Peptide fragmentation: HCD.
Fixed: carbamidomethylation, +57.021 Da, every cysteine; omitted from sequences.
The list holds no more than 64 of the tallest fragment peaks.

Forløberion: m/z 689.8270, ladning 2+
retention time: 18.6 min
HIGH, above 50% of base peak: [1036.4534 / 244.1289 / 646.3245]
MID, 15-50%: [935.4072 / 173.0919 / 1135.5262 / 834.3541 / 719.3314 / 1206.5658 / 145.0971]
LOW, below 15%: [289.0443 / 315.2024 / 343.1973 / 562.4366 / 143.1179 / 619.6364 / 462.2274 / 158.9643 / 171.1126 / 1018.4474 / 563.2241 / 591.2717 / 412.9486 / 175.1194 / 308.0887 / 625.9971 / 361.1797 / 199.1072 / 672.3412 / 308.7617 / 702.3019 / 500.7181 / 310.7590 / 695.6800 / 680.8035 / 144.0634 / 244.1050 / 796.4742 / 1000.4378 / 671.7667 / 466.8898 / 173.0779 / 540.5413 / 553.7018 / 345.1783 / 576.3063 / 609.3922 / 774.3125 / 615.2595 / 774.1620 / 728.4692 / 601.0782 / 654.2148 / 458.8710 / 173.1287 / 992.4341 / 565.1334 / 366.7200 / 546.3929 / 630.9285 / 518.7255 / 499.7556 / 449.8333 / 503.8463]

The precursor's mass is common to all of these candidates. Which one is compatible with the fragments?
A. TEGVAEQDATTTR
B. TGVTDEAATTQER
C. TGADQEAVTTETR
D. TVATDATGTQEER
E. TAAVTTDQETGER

Option E. Counting the matched b and y ions gives 1 for A, 1 for B, 1 for C, 2 for D and 14 for E.

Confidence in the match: 99%
Fragment annotation: y9+ (1036.4534); b3+ (244.1289); y8+ (935.4072); b2+ (173.0919); y10+ (1135.5262); y7+ (834.3541); y6+ (719.3314); y11+ (1206.5658); a2+ (145.0971); a4+ (315.2024); b4+ (343.1973); AV-CO internal (143.1179); y4+ (462.2274); AV internal (171.1126); y9-H2O+ (1018.4474); y5+ (591.2717); y1+ (175.1194); y3+ (361.1797); y6-NH3+ (702.3019); y9++ (518.7255)